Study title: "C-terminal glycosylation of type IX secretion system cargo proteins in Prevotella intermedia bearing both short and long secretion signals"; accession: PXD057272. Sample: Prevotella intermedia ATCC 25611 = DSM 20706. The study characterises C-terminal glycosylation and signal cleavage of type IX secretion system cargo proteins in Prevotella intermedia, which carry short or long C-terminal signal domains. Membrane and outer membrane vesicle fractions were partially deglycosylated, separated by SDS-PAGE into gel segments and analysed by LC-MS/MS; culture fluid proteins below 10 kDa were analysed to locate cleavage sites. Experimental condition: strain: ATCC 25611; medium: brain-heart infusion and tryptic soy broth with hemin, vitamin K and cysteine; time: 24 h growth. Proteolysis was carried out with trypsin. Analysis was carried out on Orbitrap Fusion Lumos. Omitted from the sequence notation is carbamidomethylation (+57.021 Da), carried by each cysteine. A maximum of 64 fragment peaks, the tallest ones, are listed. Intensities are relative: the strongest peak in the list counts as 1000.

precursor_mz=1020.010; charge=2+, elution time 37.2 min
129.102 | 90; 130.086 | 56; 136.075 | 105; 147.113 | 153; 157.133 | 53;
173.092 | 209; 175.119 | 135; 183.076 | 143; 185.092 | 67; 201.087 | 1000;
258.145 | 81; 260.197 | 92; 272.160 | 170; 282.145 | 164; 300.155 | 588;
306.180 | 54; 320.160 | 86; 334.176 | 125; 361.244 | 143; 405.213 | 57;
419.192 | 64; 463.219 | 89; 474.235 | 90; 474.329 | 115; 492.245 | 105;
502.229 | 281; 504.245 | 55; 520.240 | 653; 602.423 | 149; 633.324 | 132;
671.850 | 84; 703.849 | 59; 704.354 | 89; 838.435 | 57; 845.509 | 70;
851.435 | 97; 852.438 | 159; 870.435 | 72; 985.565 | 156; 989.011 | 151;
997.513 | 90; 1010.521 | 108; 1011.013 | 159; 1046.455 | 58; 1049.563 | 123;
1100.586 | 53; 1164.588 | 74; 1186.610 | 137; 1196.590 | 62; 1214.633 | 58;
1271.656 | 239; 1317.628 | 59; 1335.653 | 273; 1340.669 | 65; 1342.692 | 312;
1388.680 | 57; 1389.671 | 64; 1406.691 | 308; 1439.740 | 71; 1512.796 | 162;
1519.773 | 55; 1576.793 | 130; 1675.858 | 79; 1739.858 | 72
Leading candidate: SP[Oxidation]VYGIAGNDGM[Oxidation]NEKLTIK
Confidence: fair, 75%
Annotation:
y1	147.11
y2	260.20
y3	361.24
y4	474.33
y5	602.42
y7	845.51
y9	1049.56
y10	1164.59
y12	1335.65
y13	1406.69
y13 2+	703.85
y14	1519.77
y15	1576.79
y16	1739.86
y16 2+	870.44
b2	201.09
b3	300.16
b4	463.22
b5	520.24
b6	633.32
b7	704.35
y1-H2O	129.10
y1-NH3	130.09
y9-CH4SO	985.57
y10-CH4SO	1100.59
y11-CH4SO	1214.63
y12-CH4SO	1271.66
y13-CH4SO	1342.69
y13-H2O	1388.68
y13-NH3	1389.67
y13-CH4SO 2+	671.85
y15-CH4SO	1512.80
y16-CH4SO	1675.86
y16-CH4SO 2+	838.44
b2-H2O	183.08
b3-H2O	282.15
b5-H2O	502.23
a2	173.09
a3	272.16
a5	492.25
int(EK)	258.15
int(VYG)	320.16
int(YGI)	334.18
int(YGIA)	405.21
immonium Y	136.08